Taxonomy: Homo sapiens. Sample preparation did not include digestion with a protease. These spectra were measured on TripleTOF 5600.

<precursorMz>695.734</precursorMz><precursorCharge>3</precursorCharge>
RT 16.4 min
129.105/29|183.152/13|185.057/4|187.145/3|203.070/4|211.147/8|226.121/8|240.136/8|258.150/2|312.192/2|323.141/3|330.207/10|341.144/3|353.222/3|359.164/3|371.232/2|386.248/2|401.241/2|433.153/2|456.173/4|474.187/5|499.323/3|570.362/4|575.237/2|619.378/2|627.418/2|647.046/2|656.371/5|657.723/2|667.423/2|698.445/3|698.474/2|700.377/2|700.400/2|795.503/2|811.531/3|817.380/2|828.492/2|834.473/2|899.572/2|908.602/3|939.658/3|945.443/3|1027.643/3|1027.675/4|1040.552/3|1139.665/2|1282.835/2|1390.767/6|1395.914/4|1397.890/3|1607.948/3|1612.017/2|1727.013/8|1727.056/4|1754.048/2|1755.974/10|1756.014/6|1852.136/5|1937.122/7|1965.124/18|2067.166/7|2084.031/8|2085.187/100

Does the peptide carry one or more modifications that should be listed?
No modification to report.

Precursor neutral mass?
2084.180 Da; that is (m/z − 1.00728) times 3.

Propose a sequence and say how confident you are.
DDKDTIEKLKEKKLAPIT
Conf.: 99%

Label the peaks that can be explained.
203.070 (a2), 312.192 (y3-H2O), 330.207 (y3), 341.144 (b3-H2O), 359.164 (b3), 401.241 (y4), 456.173 (b4-H2O), 474.187 (b4), 575.237 (b5), 817.380 (b7), 834.473 (b14-NH3++), 899.572 (y8), 945.443 (b8), 1027.643 (y9), 1040.552 (b9-H2O), 1397.890 (y12), 1612.017 (y14), 1727.013 (y15), 1755.974 (b15), 2085.187 (precursor)

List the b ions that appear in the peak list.
b3, b4, b5, b7, b8 and b15.